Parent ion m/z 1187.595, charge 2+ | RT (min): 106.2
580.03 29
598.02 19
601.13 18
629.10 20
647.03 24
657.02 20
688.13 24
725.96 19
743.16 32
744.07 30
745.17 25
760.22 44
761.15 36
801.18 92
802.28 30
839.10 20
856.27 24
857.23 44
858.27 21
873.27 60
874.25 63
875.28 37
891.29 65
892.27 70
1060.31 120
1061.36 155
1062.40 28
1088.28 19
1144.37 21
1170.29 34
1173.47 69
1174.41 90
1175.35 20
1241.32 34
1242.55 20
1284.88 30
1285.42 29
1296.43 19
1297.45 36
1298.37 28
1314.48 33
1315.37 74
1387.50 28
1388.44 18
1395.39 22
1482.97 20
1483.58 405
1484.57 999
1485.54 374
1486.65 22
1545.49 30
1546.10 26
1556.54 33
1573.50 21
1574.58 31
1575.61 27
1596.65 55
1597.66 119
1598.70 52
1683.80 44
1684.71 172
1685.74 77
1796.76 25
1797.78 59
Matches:
  NANDYLSLPNVIC(cam)VGGSWVAPK: fairly confident
Matched intensity: 29%
Bonds covered: 7 of 21
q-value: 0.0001
Observed mass: 2373.175 Da
Order not shown by the fragments: N1-Y5, P9-V11, C13-V14, G15-K22
Assignments:
580.03 29 n/a
598.02 19 n/a
601.13 18 n/a
629.10 20 n/a
647.03 24 n/a
657.02 20 n/a
688.13 24 n/a
725.96 19 n/a
743.16 32 n/a
744.07 30 n/a
745.17 25 n/a
760.22 44 b7-18
761.15 36 n/a
801.18 92 y8
802.28 30 y8 M+1
839.10 20 n/a
856.27 24 n/a
857.23 44 n/a
858.27 21 n/a
873.27 60 b8-18
874.25 63 b8-17
875.28 37 b8-17 M+1
891.29 65 b8
892.27 70 n/a
1060.31 120 y10
1061.36 155 n/a
1062.40 28 n/a
1088.28 19 n/a
1144.37 21 n/a
1170.29 34 n/a
1173.47 69 y11
1174.41 90 n/a
1175.35 20 n/a
1241.32 34 n/a
1242.55 20 n/a
1284.88 30 n/a
1285.42 29 n/a
1296.43 19 b12-18
1297.45 36 b12-17
1298.37 28 b12-17 M+1
1314.48 33 b12
1315.37 74 n/a
1387.50 28 n/a
1388.44 18 n/a
1395.39 22 n/a
1482.97 20 n/a
1483.58 405 y14
1484.57 999 n/a
1485.54 374 n/a
1486.65 22 n/a
1545.49 30 n/a
1546.10 26 n/a
1556.54 33 b14-17
1573.50 21 b14
1574.58 31 n/a
1575.61 27 n/a
1596.65 55 y15
1597.66 119 n/a
1598.70 52 n/a
1683.80 44 y16
1684.71 172 n/a
1685.74 77 n/a
1796.76 25 y17
1797.78 59 n/a

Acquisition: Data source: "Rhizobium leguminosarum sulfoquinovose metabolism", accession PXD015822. The sample originates from Rhizobium cf. leguminosarum. Recorded for this sample: material: whole cell lysate; treatment: sulfoquinovose. The digest was prepared with trypsin. Fragmentation by CID; spectra measured on LTQ Orbitrap Elite. The fragment scans are low resolution (about ±0.5 m/z).